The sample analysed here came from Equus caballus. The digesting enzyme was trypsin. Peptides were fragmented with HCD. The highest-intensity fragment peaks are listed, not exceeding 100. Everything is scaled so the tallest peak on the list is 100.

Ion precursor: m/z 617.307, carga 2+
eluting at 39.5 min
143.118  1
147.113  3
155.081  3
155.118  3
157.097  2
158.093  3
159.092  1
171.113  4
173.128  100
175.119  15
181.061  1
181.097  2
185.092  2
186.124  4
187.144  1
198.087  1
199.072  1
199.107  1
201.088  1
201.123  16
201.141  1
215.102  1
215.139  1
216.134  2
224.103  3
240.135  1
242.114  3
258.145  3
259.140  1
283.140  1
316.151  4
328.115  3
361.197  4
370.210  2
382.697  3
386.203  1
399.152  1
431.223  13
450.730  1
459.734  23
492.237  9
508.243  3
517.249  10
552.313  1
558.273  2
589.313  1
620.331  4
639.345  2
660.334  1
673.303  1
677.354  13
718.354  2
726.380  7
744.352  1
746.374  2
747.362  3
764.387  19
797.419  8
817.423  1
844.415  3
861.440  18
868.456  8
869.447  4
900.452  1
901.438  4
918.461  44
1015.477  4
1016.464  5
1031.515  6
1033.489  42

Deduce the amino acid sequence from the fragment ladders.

The precursor ion at m/z 617.307 carries charge 2+, so its neutral mass is 1232.599 Da.

y ions, from the C-terminus, starting at water plus a proton (19.018):
y1 175.119: +156.101 = R
y2 361.197: +186.078 = W
y3 492.237: +131.040 = M
y4 620.331: +128.094 = K
y5 677.354: +57.023 = G
y6 764.387: +87.033 = S
y7 861.440: +97.053 = P
y8 918.461: +57.021 = G
y9 1033.489: +115.028 = D
What is left from the last y ion to MH+: 200.12 = a mass that would fit L/I + S, or T + V

b series from the N-terminal end, starting value H+ (1.007):
b2 201.123: +200.116 = a mass that would fit L/I + S, or T + V
b3 316.151: +115.028 = D

Reading, N- to C-terminus: <gap 200.116>DGPSGKMWR (unresolved stretches are given as masses).

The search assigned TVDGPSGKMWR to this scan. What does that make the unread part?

TV weighs 200.116, for the gap of 200.116.
Peptide mass: 1232.597 Da (calculated).

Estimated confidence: near certain, 99%
Interpreted peaks: int(GP) at 155.081 | int(PS-CO) at 157.097 | y1-NH3 at 158.093 | Imm-W at 159.092 | a2 at 173.128 | y1 at 175.119 | int(PS) at 185.092 | int(GK) at 186.124 | b2 at 201.123 | int(VD) at 215.102 | int(GPS-H2O) at 224.103 | int(GPS) at 242.114 | b3 at 316.151 | y2 at 361.197 | int(PSGK) at 370.210 | y6^2 at 382.697 | y7^2 at 431.223 | y8-H2O^2 at 450.730 | y8^2 at 459.734 | y3 at 492.237 | y9-H2O^2 at 508.243 | y9^2 at 517.249 | y10-NH3^2 at 558.273 | y4 at 620.331 | y5-NH3 at 660.334 | y5 at 677.354 | y6-H2O at 746.374 | y6-NH3 at 747.362 | y6 at 764.387 | y7-NH3 at 844.415 | y7 at 861.440 | y8-H2O at 900.452 | y8-NH3 at 901.438 | y8 at 918.461 | y9-H2O at 1015.477 | y9-NH3 at 1016.464 | y9 at 1033.489